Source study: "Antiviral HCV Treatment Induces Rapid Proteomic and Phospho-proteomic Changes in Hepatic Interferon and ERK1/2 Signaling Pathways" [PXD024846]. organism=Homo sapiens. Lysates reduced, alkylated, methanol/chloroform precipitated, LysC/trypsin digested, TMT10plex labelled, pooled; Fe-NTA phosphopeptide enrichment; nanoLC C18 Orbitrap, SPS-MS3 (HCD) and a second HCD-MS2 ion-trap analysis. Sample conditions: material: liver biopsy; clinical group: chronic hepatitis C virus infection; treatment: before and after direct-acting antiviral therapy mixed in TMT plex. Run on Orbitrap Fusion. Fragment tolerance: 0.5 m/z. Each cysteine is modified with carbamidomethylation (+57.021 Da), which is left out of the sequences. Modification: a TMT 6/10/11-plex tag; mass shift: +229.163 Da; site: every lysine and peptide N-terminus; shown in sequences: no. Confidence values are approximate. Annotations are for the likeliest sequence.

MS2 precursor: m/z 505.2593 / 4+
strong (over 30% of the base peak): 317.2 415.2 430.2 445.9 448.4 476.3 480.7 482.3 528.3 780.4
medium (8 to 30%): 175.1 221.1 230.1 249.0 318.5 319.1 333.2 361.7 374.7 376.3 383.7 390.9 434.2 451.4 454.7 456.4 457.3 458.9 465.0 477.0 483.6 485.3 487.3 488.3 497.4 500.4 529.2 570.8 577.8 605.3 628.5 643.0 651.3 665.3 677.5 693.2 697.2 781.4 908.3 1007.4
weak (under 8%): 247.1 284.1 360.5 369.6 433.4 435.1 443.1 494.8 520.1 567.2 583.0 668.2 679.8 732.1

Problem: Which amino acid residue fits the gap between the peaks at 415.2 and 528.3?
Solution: That is a gap of 113.1, so it matches leucine or isoleucine (L/I) (residue mass 113.1).

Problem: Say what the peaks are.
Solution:
y(1) +R: 175.1
y(3) +AA: 317.2
y(4) +L: 430.2
y(5) +H: 567.2
y(5)++: 284.1
b(2) +NA: 415.2
b(3) +I: 528.3
b(4) +H: 665.3
b(4)++: 333.2
b(5)++ +T: 383.7
b(8)++ +FVQ: 570.8
b(10)++ +SG: 643.0
y(8)-H3PO4++: 390.9
y(9)-H3PO4: 908.3
y(9)-H3PO4++: 454.7
y(9)-H2O++: 494.8
y(10)-H3PO4: 1007.4
y(11)-H3PO4++: 577.8
y(12)-H3PO4++: 628.5
y(12)-H2O++: 668.2
b(9)-H2O++: 605.3
a(3): 500.4
y(12)++ or b(11)-H3PO4++: 677.5
p-H3PO4++++: 480.7
b(3) 13C: 529.2

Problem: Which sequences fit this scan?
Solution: NAIHTFVQSGS(+79.97)HLAAR
Est. probability: 90%
Next best: NAIHTFVQS(+79.97)GSHLAAR (confidence 10%)